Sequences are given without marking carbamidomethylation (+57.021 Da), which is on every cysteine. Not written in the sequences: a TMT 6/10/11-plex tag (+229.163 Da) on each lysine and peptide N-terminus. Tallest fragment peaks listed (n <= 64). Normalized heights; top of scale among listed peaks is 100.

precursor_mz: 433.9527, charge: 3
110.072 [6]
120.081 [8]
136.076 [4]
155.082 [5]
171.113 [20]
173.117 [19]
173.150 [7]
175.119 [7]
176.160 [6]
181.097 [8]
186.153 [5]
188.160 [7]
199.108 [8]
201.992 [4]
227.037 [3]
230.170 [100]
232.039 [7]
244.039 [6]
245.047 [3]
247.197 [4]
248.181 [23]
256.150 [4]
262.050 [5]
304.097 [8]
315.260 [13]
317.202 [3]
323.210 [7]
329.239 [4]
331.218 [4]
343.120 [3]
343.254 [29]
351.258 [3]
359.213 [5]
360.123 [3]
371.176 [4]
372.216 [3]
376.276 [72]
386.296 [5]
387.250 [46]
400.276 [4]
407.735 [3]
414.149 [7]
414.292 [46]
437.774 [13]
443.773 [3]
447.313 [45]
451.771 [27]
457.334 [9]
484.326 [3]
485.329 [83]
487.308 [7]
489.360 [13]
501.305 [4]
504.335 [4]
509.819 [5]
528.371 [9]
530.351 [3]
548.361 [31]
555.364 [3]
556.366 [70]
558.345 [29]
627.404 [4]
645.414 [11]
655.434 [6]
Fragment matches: 376.276: y1 | 447.313: y2 | 548.361: y3 | 645.414: y4 | 323.210: y4²⁺ | 343.254: b1 | 414.292: b2 | 485.329: b3 | 556.366: b4 | 655.434: b5 | 530.351: y3-H2O | 627.404: y4-H2O | 315.260: a1 | 386.296: a2 | 457.334: a3 | 528.371: a4 | 171.113: internal AV | 181.097: internal PT-H2O | 199.108: internal PT | 230.170: tag ion
Possible identities:
1. LAAAVPTAK - very strong
Precursor error: +2.7 ppm | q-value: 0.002 | Measured neutral mass: 1298.836 Da

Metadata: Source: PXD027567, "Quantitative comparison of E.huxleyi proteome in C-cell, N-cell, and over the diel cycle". Organism of origin: Emiliania huxleyi. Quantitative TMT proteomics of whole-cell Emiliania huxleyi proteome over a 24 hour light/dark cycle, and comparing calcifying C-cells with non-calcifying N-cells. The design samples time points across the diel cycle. Enzyme: trypsin. Instrument = Q Exactive HF; fragmentation = HCD.